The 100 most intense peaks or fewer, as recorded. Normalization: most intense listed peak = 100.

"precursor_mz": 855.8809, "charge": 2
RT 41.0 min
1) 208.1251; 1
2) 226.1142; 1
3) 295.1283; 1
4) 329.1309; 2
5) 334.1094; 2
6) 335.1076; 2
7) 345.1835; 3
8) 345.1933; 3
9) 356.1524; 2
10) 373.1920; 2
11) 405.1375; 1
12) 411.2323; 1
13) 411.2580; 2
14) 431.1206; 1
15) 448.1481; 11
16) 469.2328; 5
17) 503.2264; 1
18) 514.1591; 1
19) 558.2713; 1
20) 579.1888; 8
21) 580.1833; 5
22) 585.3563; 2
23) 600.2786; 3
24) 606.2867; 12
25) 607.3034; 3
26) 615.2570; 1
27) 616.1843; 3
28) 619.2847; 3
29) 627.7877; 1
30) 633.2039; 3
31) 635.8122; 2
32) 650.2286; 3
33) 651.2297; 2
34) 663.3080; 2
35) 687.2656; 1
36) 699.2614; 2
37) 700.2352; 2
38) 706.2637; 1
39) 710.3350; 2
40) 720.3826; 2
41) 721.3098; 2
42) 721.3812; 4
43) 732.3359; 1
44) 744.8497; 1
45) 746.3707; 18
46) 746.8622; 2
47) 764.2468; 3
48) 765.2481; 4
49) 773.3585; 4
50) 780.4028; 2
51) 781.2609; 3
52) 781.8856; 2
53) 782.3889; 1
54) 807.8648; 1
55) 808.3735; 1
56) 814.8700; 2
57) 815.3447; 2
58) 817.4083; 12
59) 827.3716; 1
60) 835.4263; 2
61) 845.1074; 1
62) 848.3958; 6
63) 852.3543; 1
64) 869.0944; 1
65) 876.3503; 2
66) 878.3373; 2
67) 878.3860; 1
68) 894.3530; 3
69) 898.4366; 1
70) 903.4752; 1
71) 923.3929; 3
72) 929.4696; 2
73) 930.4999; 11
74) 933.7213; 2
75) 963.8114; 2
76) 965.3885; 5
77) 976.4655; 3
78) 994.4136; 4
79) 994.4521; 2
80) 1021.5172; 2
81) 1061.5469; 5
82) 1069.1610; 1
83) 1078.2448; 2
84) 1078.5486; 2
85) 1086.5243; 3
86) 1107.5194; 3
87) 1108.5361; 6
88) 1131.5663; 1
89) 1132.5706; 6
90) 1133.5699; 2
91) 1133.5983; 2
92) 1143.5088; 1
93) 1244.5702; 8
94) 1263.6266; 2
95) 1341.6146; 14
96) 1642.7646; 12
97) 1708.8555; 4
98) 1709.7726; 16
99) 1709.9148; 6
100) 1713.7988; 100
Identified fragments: 746.3707 [y6], 817.4083 [y7], 930.4999 [y8], 1061.5469 [y9], 1132.5706 [y10], 1263.6266 [y11], 334.1094 [b3], 448.1481 [b4], 579.1888 [b5], 650.2286 [b6], 781.2609 [b7], 894.3530 [b8], 965.3885 [b9], 558.2713 [y10-NH3^2], 773.3585 [y14-H2O^2], 431.1206 [b4-NH3], 633.2039 [b6-NH3], 764.2468 [b7-NH3], 876.3503 [b8-H2O], 469.2328 [internal PEEL], 1133.5699 [y10 13C]
Top candidate: M[Oxidation]DANMAMLAPEELMK
Match confidence: near certain
Chemical formula: C70H119N17O24S4 | Calculated monoisotopic mass: 1709.7497 Da | Explained intensity: 26% | Source protein: Uncharacterized protein (CCNA_03873, A0A0H3CDE0) | Protein positions: 38-52 | Stretches of unproven order: M1-A3, P10-K15

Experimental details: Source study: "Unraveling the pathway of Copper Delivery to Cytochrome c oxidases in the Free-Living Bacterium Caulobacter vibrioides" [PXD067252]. Sampled organism(s): Caulobacter vibrioides NA1000. Sample conditions: strain: NA1000; material: whole cells. Proteins were digested with trypsin. Which instrument? timsTOF Pro.